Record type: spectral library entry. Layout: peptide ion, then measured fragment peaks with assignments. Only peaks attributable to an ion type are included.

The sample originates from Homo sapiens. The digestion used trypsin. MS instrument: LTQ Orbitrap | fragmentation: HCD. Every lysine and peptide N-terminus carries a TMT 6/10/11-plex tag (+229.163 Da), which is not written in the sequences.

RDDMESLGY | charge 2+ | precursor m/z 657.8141
136.076 / 91% Y immonium
171.113 / 9% int LG
173.129 / 27% int SL-28
182.081 / 100% y1
201.123 / 9% int SL
217.082 / 6% int ES
230.170 / 56% cleaved tag
239.103 / 53% y2
374.187 / 20% b4(2+)
386.273 / 12% b1
429.703 / 7% b5-18(2+)
438.708 / 93% b5(2+)
473.219 / 48% b6-18(2+)
482.224 / 76% b6(2+)
484.273 / 7% b2-17
501.298 / 12% b2
567.278 / 11% b8(2+)
599.299 / 58% b3-17
616.325 / 45% b3
730.339 / 29% b4-17
747.365 / 10% b4
848.413 / 23% a5
859.381 / 28% b5-17
876.409 / 40% b5
935.446 / 39% a6
945.430 / 29% b6-18
946.420 / 27% b6-17
963.440 / 33% b6
Match probability: 0.99

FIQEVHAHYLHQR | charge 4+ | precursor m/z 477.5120
110.071 / 100% H immonium
112.087 / 2% R-17 immonium
120.081 / 7% F immonium
136.076 / 24% Y immonium
158.093 / 3% y1-17
175.119 / 18% y1
181.108 / 9% int HA-28
209.104 / 17% int HA
220.622 / 7% y3(2+)
230.170 / 31% cleaved tag
237.135 / 3% int VH
251.151 / 3% int LH
266.126 / 4% int HQ
273.135 / 4% int HY-28
286.152 / 3% y2-17
301.132 / 3% int HY
303.178 / 9% y2
349.244 / 9% a1
372.168 / 3% int AHY
377.239 / 30% b1
414.214 / 4% int HYL
423.212 / 5% y3-17
427.226 / 5% y6(2+)
440.237 / 19% y3
462.329 / 6% a2
490.323 / 20% b2
492.280 / 7% b6(2+)
527.799 / 3% b7(2+)
531.274 / 2% y8(2+)
553.321 / 12% y4
596.326 / 2% b8(2+)
618.382 / 10% b3
716.385 / 17% y5
719.431 / 5% a4
730.396 / 2% b4-17
747.426 / 14% b4
846.492 / 11% b5
853.441 / 11% y6
924.477 / 5% y7
983.554 / 2% b6
1054.593 / 2% b7
Match probability: 0.99

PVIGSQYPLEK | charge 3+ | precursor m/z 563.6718
136.076 / 100% Y immonium
183.149 / 22% int PL-28
211.145 / 8% int PL
230.171 / 65% cleaved tag
358.232 / 14% y4(2+)
376.276 / 48% y1
398.297 / 10% a2
426.292 / 39% b2
487.309 / 6% y2-18
505.319 / 44% y2
511.383 / 7% a3
539.377 / 21% b3
596.397 / 21% b4
618.404 / 28% y3
655.435 / 5% a5
665.419 / 12% b5-18
683.431 / 20% b5
715.456 / 42% y4
783.493 / 13% a6
793.478 / 7% b6-18
811.489 / 24% b6
Match probability: 0.99

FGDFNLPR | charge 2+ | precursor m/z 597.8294
112.087 / 6% R-17 immonium
120.081 / 100% F immonium
158.093 / 11% y1-17
175.119 / 27% y1
230.170 / 69% cleaved tag
254.161 / 3% y2-18
255.145 / 44% y2-17
262.119 / 10% int FN
272.172 / 22% y2
320.125 / 4% int GDF
349.244 / 7% a1
377.239 / 8% b1
385.256 / 5% y3
434.261 / 4% b2
482.274 / 3% y4-17
549.288 / 52% b3
646.368 / 39% y5
668.361 / 3% a4
696.356 / 25% b4
810.399 / 47% b5
818.416 / 6% y7
895.483 / 8% a6
923.484 / 5% b6
Match probability: 0.99

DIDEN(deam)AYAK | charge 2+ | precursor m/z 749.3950
136.076 / 8% Y immonium
230.171 / 100% cleaved tag
345.198 / 61% b1
376.276 / 43% y1
430.286 / 14% a2
447.313 / 30% y2
458.281 / 13% b2
573.309 / 60% b3
610.377 / 21% y3
674.356 / 10% a4
681.414 / 83% y4
702.351 / 19% b4
779.422 / 3% y5-17
796.441 / 17% y5
817.378 / 72% b5
860.418 / 3% a6
888.413 / 17% b6
907.472 / 3% y6-18
925.485 / 13% y6
1023.490 / 5% y7-17
1040.508 / 7% y7
1051.480 / 10% b7
1122.516 / 5% b8
1153.594 / 6% y8
Match probability: 0.99